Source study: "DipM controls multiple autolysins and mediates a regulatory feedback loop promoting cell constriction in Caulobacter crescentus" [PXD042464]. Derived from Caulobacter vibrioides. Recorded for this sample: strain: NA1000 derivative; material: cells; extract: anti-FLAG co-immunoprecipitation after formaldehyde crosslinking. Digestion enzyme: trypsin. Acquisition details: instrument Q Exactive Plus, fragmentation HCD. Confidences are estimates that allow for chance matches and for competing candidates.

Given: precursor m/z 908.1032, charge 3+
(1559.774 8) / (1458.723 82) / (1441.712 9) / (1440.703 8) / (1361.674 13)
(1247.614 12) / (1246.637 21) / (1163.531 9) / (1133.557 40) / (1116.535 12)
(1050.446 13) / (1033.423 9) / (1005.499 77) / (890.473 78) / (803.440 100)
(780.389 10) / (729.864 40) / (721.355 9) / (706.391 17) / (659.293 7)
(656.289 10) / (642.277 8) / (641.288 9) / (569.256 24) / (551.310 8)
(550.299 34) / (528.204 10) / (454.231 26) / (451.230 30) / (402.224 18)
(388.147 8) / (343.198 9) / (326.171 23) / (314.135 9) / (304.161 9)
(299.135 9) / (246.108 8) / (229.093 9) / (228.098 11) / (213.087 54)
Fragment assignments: no assignments
Hits: not identified
Measured neutral mass: 2721.288 Da